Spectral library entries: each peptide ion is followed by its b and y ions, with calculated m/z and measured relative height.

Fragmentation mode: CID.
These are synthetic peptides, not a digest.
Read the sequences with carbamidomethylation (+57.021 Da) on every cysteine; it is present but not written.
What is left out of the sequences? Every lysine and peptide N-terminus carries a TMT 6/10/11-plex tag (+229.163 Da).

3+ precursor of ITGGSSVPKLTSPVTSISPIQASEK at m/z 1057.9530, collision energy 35
1887.064:5 (y16)
1773.980:14 (y15)
1672.932:14 (y14)
1586.952:33 (b12)
1585.900:38 (y13)
1499.920:19 (b11)
1415.302:52 (y24^2+)
1398.872:19 (b10)
1389.779:33 (y11)
1364.778:10 (y23^2+)
1336.268:10 (y22^2+)
1334.270:10 (b23^2+)
1307.757:5 (y21^2+)
1290.754:19 (b22^2+)
1288.731:33 (y10)
1285.788:10 (b9)
1264.241:5 (y20^2+)
1255.236:14 (b21^2+)
1220.725:5 (y19^2+)
1201.699:33 (y9)
1191.206:10 (b20^2+)
1171.191:100 (y18^2+)
1134.664:5 (b19^2+)
1122.664:5 (y17^2+)
1088.615:90 (y8)
1086.138:76 (b18^2+)
1042.622:38 (b17^2+)
1001.583:86 (y7)
986.080:86 (b16^2+)
944.035:19 (y16^2+)
942.564:57 (b15^2+)
928.530:14 (b8)
904.530:19 (y6)
892.040:67 (b14^2+)
887.493:10 (y15^2+)
842.506:14 (b13^2+)
836.970:10 (y14^2+)
831.477:52 (b7)
793.980:57 (b12^2+)
791.446:24 (y5)
750.464:48 (b11^2+)
744.927:10 (y12^2+)
732.409:38 (b6)
699.940:24 (b10^2+)
695.393:5 (y11^2+)
663.387:24 (y4)
645.377:14 (b5)
644.869:10 (y10^2+)
643.398:38 (b9^2+)
601.353:5 (y9^2+)
592.350:24 (y3)
544.811:10 (y8^2+)
505.318:19 (y2)
501.323:5 (b3)
444.302:10 (b2)
376.276:52 (y1)
343.254:14 (b1)

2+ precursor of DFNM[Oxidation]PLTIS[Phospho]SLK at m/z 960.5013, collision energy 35
1575.806:16 (y11)
1544.727:20 (b11)
1431.643:4 (b10)
1428.737:8 (y10)
1177.612:40 (b8)
1167.659:60 (y8)
1070.606:44 (y7)
1064.528:24 (b7)
856.474:48 (y5)
850.397:16 (b5)
788.406:28 (y11^2+)
753.344:100 (b4)
743.390:40 (y4)
714.872:16 (y10^2+)
657.851:16 (y9^2+)
606.308:36 (b3)
584.333:24 (y8^2+)
576.392:60 (y3)
492.266:8 (b2)
489.360:28 (y2)
376.276:76 (y1)
345.197:28 (b1)

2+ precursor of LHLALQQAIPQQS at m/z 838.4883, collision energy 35
1217.757:100 (b9)
1104.673:8 (b8)
1033.636:3 (b7)
905.577:3 (b6)
785.967:9 (b12^2+)
777.518:3 (b5)
771.400:2 (y7)
721.938:2 (b11^2+)
664.434:2 (b4)
609.382:5 (b9^2+)
593.397:1 (b3)
572.304:3 (y5)
552.840:5 (b8^2+)
517.321:2 (b7^2+)
459.220:39 (y4)

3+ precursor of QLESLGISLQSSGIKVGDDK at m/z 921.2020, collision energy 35
1792.022:2 (y13)
1704.990:1 (y12)
1642.921:5 (b14)
1591.906:1 (y11)
1529.837:4 (b13)
1472.816:4 (b12)
1463.847:8 (y10)
1385.784:4 (b11)
1376.815:5 (y9)
1298.752:9 (b10)
1289.783:9 (y8)
1232.761:2 (y7)
1202.689:40 (y19^2+)
1193.665:100 (b19^2+)
1170.693:5 (b9)
1146.147:13 (y18^2+)
1136.152:100 (b18^2+)
1119.677:16 (y6)
1081.625:38 (y17^2+)
1078.638:6 (b17^2+)
1057.609:14 (b8)
1050.127:35 (b16^2+)
1038.109:9 (y16^2+)
1000.593:51 (b15^2+)
981.567:39 (y15^2+)
970.577:28 (b7)
953.057:7 (y14^2+)
896.514:23 (y13^2+)
857.493:35 (b6)
852.998:7 (y12^2+)
800.472:22 (b5)
796.456:7 (y11^2+)
762.419:23 (y5)
732.427:15 (y10^2+)
688.911:15 (y9^2+)
687.387:20 (b4)
663.351:26 (y4)
645.395:12 (y8^2+)
616.884:4 (y7^2+)
606.330:4 (y3)
600.355:25 (b3)
560.342:10 (y6^2+)
491.303:38 (y2)
471.313:13 (b2)
376.276:51 (y1)
358.229:15 (b1)

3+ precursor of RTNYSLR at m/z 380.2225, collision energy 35
851.457:5 (b5)
753.389:4 (y6)
652.341:9 (y5)
538.298:26 (y4)
487.319:10 (b2)
482.774:53 (b6^2+)
426.232:56 (b5^2+)
386.271:7 (b1)
382.716:2 (b4^2+)
375.235:100 (y3)
326.674:4 (y5^2+)
301.185:18 (b3^2+)
288.203:69 (y2)
269.653:7 (y4^2+)
244.163:7 (b2^2+)
193.639:16 (b1^2+)
188.121:4 (y3^2+)
175.119:61 (y1)
144.605:2 (y2^2+)

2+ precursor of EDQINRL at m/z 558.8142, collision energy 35
829.425:10 (b5)
758.416:14 (y6)
715.382:22 (b4)
643.389:77 (y5)
602.298:17 (b3)
515.330:18 (y4)
493.267:59 (b6^2+)
474.240:100 (b2)
402.246:6 (y3)
359.213:10 (b1)
288.203:2 (y2)